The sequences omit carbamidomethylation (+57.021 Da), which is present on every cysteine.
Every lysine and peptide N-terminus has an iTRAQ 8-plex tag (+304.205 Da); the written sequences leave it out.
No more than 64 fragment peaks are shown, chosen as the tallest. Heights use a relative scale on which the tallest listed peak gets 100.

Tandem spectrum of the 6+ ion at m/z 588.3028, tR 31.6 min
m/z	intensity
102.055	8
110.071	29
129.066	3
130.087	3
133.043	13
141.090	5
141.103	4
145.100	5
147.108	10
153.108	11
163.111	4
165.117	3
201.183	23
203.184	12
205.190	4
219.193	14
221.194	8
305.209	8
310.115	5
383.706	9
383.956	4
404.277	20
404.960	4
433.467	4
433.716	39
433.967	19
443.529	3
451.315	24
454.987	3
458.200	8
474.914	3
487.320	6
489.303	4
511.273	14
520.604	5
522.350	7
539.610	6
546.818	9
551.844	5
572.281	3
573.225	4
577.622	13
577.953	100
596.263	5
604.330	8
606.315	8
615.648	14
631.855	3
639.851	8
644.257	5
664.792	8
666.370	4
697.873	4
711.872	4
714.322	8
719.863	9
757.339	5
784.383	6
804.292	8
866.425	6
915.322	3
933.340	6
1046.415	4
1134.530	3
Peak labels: 451.32 = y1 +K; 522.35 = y2 +A; 489.30 = y6²⁺; 546.82 = y7²⁺ +D; 604.33 = y8²⁺ +D; 639.85 = y9²⁺ +A; 719.86 = y10²⁺ +C; 784.38 = y11²⁺ +E; 404.28 = b1 +V; 487.32 = b3²⁺ +HK; 551.84 = b4²⁺ +E; 631.86 = b5²⁺ +C; 711.87 = b6²⁺ +C; 474.91 = b6³⁺; 520.60 = b7³⁺ +H; 539.61 = b8³⁺ +G; 866.43 = b9²⁺ +D; 577.95 = b9³⁺; 615.65 = b10³⁺ +L; 310.12 = int HGD; 458.20 = int ADDR; 102.06 = imm. E; 110.07 = imm. H; 133.04 = imm. C(cam); 305.21 = intact tag
Peptide call: VHKECCHGDLLECADDRADLAK
Assignment confidence: secure
Elemental formula: C126[13C]21H242N43[15N]3O47S3
Theoretical neutral mass: 3523.7738 Da
Precursor error: -0.2 ppm
Matched intensity: 52%
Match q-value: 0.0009
Neutral mass: 3523.773 Da
Stretches of unproven order: H2-K3, R17-L20

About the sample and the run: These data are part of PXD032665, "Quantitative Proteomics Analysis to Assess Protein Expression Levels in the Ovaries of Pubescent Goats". The specimen is from Capra hircus. Recorded for this sample: strain: Anhui white goat; material: ovary; itraq mix: prepubertal and pubertal ovaries. The peptides result from digestion with trypsin. These spectra were measured on Q Exactive HF.